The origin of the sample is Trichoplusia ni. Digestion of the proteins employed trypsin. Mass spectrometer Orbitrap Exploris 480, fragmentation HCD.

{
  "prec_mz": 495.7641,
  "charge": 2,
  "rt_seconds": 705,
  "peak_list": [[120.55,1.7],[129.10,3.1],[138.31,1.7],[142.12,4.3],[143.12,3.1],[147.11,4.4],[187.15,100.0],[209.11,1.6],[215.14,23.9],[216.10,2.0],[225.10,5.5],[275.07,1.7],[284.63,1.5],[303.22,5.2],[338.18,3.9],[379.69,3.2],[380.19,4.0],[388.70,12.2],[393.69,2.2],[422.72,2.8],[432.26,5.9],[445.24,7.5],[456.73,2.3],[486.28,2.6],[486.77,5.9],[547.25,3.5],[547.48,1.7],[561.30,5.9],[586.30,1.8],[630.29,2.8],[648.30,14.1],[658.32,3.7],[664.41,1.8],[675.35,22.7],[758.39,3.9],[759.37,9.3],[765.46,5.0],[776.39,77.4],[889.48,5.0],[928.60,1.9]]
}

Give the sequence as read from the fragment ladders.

The 2+ precursor ion, m/z 495.7641, has neutral mass 989.514 Da.

Here is the y series, read from the C-terminus and starting from water plus a proton (19.018):
y1 147.11: +128.09 = K
y2 303.22: +156.11 = R
y3 432.26: +129.04 = E
y4 561.30: +129.04 = E
y5 675.35: +114.05 = N
y6 776.39: +101.04 = T
y7 889.48: +113.09 = L/I
From the last y ion to the whole peptide (MH+): 101.04 = T

Match = TLTNEERK, mass (calc.) = 989.514 Da. The mass differences alone cannot distinguish L from I.

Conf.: confident
Identified fragments: 147.11 y1; 303.22 y2; 432.26 y3; 561.30 y4; 675.35 y5; 338.18 y5++; 776.39 y6; 388.70 y6++; 889.48 y7; 445.24 y7++; 215.14 b2; 422.72 b7++; 129.10 y1-H2O; 658.32 y5-NH3; 758.39 y6-H2O; 759.37 y6-NH3; 379.69 y6-H2O++; 380.19 y6-NH3++; 187.15 a2; 486.77 p-H2O++; 216.10 int. TN